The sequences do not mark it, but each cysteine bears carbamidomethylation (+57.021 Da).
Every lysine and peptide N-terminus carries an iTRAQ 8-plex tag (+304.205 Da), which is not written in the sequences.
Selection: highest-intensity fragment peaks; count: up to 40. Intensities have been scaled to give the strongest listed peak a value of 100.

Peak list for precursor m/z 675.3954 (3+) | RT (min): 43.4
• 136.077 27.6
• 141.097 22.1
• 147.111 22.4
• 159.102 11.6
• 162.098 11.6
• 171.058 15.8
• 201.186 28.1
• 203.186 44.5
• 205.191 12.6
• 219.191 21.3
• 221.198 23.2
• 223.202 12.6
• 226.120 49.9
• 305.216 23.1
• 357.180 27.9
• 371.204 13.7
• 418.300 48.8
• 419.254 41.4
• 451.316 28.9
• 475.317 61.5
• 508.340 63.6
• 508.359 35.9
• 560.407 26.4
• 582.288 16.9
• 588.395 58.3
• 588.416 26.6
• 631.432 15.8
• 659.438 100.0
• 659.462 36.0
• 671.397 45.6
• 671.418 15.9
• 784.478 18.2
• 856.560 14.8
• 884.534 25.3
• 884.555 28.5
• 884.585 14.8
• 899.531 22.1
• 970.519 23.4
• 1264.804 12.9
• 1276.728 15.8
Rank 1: LGLAPQIQDLYGK
How sure: 0.90
Modified residues: only the fixed ones | Chemical formula: C79[13C]14H154N22[15N]2O25 | Calculated mass: 2023.1927 Da | Precursor mass error: -14.0 ppm | Intensity explained: 52% | Backbone bonds with an ion: 10 of 12 | Precursor neutral mass: 2023.164 Da
Identified fragments: 136.077 -> immonium Y; 226.120 -> int. PQ; 418.300 -> b1; 451.316 -> y1; 475.317 -> b2; 508.340 -> y2; 560.407 -> a3; 582.288 -> int. PQIQD; 588.395 -> b3; 659.438 -> b4; 671.397 -> y3; 784.478 -> y4; 856.560 -> a6; 884.555 -> b6; 899.531 -> y5

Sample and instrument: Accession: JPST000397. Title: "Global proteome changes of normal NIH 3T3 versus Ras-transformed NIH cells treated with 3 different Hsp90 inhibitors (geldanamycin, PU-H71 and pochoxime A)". Sample source (organism): Mus musculus. Recorded for this sample: material: cultured fibroblast cells; time: 24 h treatment; medium: DMEM with 10% fetal bovine serum; mixed in run: normal NIH-3T3 and Ras-transformed NIH-3T3 cells treated with vehicle (DMSO), geldanamycin, PU-H71 or pochoxime A. The digestion used trypsin. What were the spectra measured on? TripleTOF 5600.